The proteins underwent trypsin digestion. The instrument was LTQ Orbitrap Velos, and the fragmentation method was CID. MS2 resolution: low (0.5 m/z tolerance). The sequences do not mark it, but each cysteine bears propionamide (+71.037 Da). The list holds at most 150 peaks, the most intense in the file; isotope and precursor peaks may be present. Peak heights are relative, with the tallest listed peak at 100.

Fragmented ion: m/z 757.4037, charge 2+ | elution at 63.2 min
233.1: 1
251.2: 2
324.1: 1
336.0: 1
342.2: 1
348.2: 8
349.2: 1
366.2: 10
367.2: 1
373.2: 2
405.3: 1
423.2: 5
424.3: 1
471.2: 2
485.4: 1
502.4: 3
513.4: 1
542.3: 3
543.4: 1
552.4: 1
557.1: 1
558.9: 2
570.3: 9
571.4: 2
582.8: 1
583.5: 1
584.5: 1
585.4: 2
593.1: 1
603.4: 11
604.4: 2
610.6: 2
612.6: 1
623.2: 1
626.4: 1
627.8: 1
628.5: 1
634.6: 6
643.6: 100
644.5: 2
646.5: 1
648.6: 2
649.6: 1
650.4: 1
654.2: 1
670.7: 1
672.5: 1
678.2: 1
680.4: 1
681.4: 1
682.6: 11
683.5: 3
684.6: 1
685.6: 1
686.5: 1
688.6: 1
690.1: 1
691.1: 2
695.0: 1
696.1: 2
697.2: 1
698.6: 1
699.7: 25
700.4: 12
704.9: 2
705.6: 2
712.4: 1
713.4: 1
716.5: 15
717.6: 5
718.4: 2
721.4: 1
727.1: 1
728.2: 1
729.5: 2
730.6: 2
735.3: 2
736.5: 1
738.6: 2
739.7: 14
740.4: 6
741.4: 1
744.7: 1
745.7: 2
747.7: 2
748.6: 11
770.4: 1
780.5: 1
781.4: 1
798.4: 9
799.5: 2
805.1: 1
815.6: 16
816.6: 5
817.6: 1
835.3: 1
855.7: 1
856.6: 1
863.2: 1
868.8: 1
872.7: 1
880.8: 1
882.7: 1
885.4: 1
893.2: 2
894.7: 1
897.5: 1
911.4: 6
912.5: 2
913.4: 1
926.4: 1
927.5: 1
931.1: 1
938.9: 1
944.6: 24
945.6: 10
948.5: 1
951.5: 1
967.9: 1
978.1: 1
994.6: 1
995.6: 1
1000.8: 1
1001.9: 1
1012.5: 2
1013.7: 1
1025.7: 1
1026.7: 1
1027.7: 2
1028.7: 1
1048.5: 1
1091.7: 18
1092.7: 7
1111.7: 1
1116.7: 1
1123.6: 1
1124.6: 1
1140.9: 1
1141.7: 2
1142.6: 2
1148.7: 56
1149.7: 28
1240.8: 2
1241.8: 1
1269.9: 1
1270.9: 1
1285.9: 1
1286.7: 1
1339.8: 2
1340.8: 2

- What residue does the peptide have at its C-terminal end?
  It is arginine (R).

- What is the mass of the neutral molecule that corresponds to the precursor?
  From (m/z − 1.00728) × 2 we get 1512.793 Da.

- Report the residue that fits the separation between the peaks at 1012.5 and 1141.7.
  The difference is 129.2, which corresponds to glutamate (E), residue mass 129.0.

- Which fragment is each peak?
  373.2,y3
502.4,y4
603.4,y5
716.5,y6
815.6,y7
944.6,y8
1091.7,y9
1148.7,y10
643.6,y11++
699.7,y12++
366.2,b3
423.2,b4
570.3,b5
798.4,b7
911.4,b8
1012.5,b9
1141.7,b10
585.4,y5-H2O
634.6,y11-H2O++
348.2,b3-H2O
542.3,a5
748.6,p-H2O++
367.2,b3 13C
424.3,b4 13C
571.4,b5 13C
604.4,y5 13C
717.6,y6 13C
799.5,b7 13C
816.6,y7 13C
912.5,b8 13C
945.6,y8 13C
1013.7,b9 13C
1092.7,y9 13C
1149.7,y10 13C

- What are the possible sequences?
  1. DLHGFEVITEVVR, probability 0.99

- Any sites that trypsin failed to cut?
  No.

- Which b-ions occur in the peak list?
  b3, b4, b5, b7, b8, b9 and b10.

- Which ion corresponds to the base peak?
  That's y11++ at m/z 643.6, in other words the last 11 residues (HGFEVITEVVR), charge 2+.

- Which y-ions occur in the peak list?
  y3, y4, y5, y6, y7, y8, y9, y10, y11 and y12.